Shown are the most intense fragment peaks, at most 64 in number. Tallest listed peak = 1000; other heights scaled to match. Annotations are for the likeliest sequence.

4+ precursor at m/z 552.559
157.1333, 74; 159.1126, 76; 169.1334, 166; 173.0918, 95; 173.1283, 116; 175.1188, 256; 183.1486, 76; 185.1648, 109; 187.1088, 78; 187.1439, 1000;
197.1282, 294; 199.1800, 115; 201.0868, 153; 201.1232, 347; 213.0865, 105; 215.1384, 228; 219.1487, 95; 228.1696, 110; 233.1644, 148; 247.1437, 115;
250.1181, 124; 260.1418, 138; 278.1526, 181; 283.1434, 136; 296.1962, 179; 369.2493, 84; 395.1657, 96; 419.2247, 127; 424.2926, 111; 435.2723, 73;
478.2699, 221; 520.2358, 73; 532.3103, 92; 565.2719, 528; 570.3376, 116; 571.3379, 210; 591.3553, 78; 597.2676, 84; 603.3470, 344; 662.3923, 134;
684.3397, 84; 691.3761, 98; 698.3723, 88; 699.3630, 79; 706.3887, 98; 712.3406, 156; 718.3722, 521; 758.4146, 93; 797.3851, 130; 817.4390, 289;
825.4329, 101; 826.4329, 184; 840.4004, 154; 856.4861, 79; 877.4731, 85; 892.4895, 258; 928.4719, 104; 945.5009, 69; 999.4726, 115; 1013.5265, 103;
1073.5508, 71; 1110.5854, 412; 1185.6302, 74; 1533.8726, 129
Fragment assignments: {"a2": 187.1439, "y10": 1110.5854, "b2-18": 197.1282, "b2": 215.1384, "y4": 478.2699, "y2": 278.1526, "internal PVV": 296.1962, "y2-18": 260.1418, "y6": 662.3923, "y14": 1533.8726, "internal KPVV": 424.2926, "y9": 1013.5265, "b16-18(2+)": 856.4861, "y5": 591.3553}
Top hit: TLAEMKPVVKPTSYAISLMK (90%)
Formula: C100H171N23O28S2 | Cleavages seen: 8 of 19 | Order taken from the database: T1-L2, A3-K6, P7-K10, T12-Y14, S17-L18, M19-K20

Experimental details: Source species: Schistosoma mansoni. The sample: material: male posterior third (back end); time: adult, 45 days after mouse infection; sex: male. The digesting enzyme was trypsin.